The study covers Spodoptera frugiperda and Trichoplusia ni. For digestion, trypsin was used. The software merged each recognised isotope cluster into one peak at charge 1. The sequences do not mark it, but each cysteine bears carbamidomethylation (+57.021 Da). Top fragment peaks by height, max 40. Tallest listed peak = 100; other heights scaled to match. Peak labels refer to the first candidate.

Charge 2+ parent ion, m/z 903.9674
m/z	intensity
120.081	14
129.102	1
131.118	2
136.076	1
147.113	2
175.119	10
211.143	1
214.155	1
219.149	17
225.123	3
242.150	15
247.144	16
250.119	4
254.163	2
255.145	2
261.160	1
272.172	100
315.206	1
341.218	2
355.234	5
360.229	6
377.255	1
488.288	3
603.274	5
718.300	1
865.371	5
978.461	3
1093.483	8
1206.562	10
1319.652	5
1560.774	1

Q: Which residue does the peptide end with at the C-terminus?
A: Arginine (R).

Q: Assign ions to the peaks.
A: [(175.12, "y1+"), (272.17, "y2+"), (603.27, "y5+"), (718.30, "y6+"), (865.37, "y7+"), (978.46, "y8+"), (1093.48, "y9+"), (1206.56, "y10+"), (1319.65, "y11+"), (1560.77, "y13+"), (247.14, "b2+"), (360.23, "b3+"), (488.29, "b4+"), (254.16, "y2-H2O+"), (255.15, "y2-NH3+"), (219.15, "a2+"), (214.16, "int. LQ-CO"), (242.15, "int. LQ"), (261.16, "int. LF"), (341.22, "int. VLQ"), (355.23, "int. LQL"), (120.08, "F immonium")]

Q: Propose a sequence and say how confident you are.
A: FVLQLLDLFDSEDPR (very high)